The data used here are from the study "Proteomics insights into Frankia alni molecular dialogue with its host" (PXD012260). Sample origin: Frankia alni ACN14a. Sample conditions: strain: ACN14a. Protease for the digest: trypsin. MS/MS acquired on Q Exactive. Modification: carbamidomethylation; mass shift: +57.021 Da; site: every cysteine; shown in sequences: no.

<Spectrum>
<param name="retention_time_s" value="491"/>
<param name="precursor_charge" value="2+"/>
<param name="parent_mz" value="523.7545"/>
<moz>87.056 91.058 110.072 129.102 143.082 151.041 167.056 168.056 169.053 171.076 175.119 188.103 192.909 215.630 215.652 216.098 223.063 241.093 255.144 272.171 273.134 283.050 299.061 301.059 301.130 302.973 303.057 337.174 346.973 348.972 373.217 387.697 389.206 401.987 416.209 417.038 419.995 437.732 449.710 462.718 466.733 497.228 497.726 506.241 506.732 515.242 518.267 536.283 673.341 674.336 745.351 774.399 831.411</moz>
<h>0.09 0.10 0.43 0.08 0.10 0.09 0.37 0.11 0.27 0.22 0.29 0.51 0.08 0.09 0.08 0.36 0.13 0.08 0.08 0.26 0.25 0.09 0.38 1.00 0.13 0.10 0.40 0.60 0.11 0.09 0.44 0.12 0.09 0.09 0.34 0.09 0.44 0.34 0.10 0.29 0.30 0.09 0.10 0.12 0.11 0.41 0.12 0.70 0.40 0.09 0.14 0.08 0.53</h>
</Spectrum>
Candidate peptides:
- NTGTHYTPR	secure
Modifications: none
Chemical formula: C44H67N15O15
Error: +0.3 ppm
Explained intensity: 51%
Cleavages seen: 8 of 8
Organism: Frankia alni
Precursor neutral mass: 1045.494 Da
Marked peaks: 87.056 = a1; 110.072 = H immonium; 175.119 = y1; 188.103 = a2; 216.098 = b2; 255.144 = y2-NH3; 272.171 = y2; 273.134 = int HY-CO; 301.130 = int HY; 337.174 = y5++; 373.217 = y3; 387.697 = y6++; 416.209 = y7++; 466.733 = y8++; 515.242 = prec-NH3++; 518.267 = y4-H2O; 536.283 = y4; 673.341 = y5; 831.411 = y7